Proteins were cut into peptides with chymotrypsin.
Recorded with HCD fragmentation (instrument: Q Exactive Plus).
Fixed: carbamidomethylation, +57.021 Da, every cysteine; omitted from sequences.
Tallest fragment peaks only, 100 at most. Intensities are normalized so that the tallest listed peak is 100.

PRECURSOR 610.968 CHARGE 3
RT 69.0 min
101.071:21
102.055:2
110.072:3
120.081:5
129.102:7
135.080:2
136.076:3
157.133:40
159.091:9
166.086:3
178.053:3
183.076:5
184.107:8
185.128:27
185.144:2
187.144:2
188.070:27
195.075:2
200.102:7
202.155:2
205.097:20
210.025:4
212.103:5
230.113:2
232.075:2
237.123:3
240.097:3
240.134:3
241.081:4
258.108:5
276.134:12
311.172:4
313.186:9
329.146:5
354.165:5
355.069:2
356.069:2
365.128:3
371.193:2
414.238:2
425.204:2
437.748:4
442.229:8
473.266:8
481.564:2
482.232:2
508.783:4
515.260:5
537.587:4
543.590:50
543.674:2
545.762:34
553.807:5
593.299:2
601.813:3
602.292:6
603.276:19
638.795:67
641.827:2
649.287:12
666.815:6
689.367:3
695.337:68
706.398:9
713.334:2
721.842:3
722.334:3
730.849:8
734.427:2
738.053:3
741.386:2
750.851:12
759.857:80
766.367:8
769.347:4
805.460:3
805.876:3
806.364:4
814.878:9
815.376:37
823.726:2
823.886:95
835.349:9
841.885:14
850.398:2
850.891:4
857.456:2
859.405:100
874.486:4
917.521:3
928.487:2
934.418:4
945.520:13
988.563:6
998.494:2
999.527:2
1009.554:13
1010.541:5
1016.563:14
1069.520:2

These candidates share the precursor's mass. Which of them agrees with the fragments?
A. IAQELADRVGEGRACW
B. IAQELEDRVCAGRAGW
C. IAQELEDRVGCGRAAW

It is A, IAQELADRVGEGRACW.

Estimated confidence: 99%
Assignments: y1 at 205.097; y2 at 365.128; y5 at 649.287; y7 at 835.349; y8 at 934.418; y9++ at 545.762; y10++ at 603.276; y11++ at 638.795; y12++ at 695.337; y13++ at 759.857; y14++ at 823.886; y15++ at 859.405; b2 at 185.128; b3 at 313.186; b4 at 442.229; y13-H2O++ at 750.851; y14-H2O++ at 814.878; y14-NH3++ at 815.376; y15-H2O++ at 850.398; y15-NH3++ at 850.891; b4-NH3 at 425.204; b13-H2O++ at 689.367; a2 at 157.133; int AQ at 200.102; int QE-CO at 230.113; int AC at 232.075; int QE-H2O at 240.097; int QE at 258.108; int AQE at 329.146; int QEL at 371.193; Q immonium at 101.071; E immonium at 102.055; W immonium at 159.091
Probably mixed in: NPPGRALPAAAW/2 at m/z 610.83, with b2 at 212.103; y2 at 276.134; y5 at 515.260; b7 at 706.398; b9 at 874.486; b10 at 945.520; y10 at 1009.554; b11 at 1016.563